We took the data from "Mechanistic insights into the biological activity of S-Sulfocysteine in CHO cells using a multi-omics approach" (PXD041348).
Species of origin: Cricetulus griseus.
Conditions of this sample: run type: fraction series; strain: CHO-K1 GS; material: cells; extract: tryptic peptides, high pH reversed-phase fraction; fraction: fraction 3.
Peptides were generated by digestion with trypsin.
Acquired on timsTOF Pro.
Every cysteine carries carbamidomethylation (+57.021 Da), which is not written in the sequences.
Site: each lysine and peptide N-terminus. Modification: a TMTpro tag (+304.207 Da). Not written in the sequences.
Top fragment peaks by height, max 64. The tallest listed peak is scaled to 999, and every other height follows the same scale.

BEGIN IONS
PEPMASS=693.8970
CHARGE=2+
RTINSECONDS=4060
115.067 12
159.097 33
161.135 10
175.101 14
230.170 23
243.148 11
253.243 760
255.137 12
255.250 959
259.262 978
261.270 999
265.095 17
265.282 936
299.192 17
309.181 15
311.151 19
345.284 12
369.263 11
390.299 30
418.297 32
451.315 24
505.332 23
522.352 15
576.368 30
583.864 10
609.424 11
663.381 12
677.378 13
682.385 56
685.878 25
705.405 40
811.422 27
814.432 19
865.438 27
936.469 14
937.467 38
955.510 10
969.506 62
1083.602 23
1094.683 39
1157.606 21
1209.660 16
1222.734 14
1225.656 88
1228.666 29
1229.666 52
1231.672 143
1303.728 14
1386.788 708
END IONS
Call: LSAECAK 90%
Elemental formula: C47[13C]14H105N11[15N]4O18S
Monoisotopic mass: 1385.7834 Da
Precursor error: -2.8 ppm
Intensity explained: 17%
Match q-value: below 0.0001
Neutral mass: 1385.779 Da
Residues the ladder does not order: none
Peaks accounted for:
mz,ion
451.315,y1 +K
522.352,y2 +A
682.385,y3 +C
811.422,y4 +E
969.506,y6 +SA
418.297,b1 +L
505.332,b2 +S
576.368,b3 +A
705.405,b4 +E
865.438,b5 +C
936.469,b6 +A
390.299,a1
1386.788,precursor